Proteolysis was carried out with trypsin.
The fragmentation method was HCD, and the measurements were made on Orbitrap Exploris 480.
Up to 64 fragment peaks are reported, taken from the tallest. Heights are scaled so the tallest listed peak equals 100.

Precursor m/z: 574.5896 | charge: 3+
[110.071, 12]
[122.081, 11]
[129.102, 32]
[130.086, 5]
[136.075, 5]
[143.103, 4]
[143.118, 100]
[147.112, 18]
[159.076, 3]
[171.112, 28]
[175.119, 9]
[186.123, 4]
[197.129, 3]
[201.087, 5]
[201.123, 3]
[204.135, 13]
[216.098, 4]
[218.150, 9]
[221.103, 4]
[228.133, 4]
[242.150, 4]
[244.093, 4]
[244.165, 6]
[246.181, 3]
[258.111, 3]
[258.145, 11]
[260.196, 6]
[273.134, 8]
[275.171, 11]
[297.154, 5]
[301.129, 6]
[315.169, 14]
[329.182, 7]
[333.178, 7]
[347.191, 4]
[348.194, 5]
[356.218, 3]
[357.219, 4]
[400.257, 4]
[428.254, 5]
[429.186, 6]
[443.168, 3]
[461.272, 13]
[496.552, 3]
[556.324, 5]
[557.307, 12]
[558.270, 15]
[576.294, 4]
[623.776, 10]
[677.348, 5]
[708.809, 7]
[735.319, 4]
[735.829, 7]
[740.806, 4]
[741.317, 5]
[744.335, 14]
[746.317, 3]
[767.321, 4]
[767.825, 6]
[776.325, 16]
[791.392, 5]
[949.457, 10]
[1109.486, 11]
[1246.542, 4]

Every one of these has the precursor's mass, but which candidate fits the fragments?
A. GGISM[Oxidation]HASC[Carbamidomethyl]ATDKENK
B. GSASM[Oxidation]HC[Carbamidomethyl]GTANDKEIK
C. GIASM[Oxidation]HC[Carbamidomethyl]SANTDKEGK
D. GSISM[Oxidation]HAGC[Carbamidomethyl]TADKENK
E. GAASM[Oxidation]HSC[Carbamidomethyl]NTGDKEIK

The answer is C. The number of matched b and y ions is 3 for A, 3 for B, 16 for C, 2 for D and 2 for E.

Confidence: 99%
Assignments:
immonium H: 110.071
y(1)-H2O: 129.102
y(1)-NH3: 130.086
a(2): 143.118
y(1): 147.112
AS internal: 159.076
b(2): 171.112
y(2)-H2O: 186.123
y(2): 204.135
NT internal: 216.098
b(3): 242.150
KE internal: 258.145
y(3)-H2O: 315.169
b(4): 329.182
y(3): 333.178
ASM[Oxidation]H internal: 443.168
y(4): 461.272
y(5): 576.294
y(11)++: 623.776
y(6): 677.348
y(13)-CH4SO++: 708.809
y(13)++: 740.806
y(14)-CH4SO++: 744.335
y(14)-H2O++: 767.321
y(14)-NH3++: 767.825
y(14)++: 776.325
y(7): 791.392
y(9): 949.457
y(10): 1109.486
y(11): 1246.542